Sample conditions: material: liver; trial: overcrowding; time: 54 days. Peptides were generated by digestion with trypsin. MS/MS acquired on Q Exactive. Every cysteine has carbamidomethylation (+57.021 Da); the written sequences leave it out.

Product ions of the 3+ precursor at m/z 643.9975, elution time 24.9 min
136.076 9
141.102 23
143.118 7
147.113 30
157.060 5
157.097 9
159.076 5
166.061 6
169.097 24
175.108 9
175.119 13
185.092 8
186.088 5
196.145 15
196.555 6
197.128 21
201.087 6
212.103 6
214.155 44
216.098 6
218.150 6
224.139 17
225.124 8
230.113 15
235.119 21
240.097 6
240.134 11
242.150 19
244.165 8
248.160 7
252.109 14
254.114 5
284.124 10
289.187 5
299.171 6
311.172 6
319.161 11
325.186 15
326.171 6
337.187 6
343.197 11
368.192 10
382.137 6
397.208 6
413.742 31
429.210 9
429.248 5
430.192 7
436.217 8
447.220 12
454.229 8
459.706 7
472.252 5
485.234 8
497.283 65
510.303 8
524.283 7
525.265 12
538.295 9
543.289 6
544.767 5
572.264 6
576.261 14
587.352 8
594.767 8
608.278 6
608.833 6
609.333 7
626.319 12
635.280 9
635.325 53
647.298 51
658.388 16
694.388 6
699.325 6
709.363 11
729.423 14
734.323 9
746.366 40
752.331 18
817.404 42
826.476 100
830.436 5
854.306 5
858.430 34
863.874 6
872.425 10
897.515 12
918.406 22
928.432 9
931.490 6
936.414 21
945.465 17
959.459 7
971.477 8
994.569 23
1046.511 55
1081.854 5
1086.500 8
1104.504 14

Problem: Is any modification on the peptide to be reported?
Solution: No modification to report.

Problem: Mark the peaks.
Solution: {"147.11": "y1 +K", "218.15": "y2 +A", "289.19": "y3 +A", "587.35": "y6 +QGL", "658.39": "y7 +A", "729.42": "y8 +A", "826.48": "y9 +P", "413.74": "y9^2+", "897.52": "y10 +A", "994.57": "y11 +P", "235.12": "b2 +PH", "608.28": "b6", "752.33": "b8 +SG", "936.41": "b10 +PS", "1104.50": "b12 +PA", "609.33": "y14-H2O^2+", "734.32": "b8-H2O", "918.41": "b10-H2O", "459.71": "b10-H2O^2+", "1086.50": "b12-H2O", "240.13": "APA internal", "242.15": "GLA internal", "299.17": "QGL internal", "311.17": "APAA internal", "337.19": "PAPA internal", "368.19": "PAAQ internal", "538.30": "PAAQGL internal"}

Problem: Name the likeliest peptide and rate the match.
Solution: PHSQASSGPSPAPAAQGLAAK (confident)

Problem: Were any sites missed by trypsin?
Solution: Count: 0.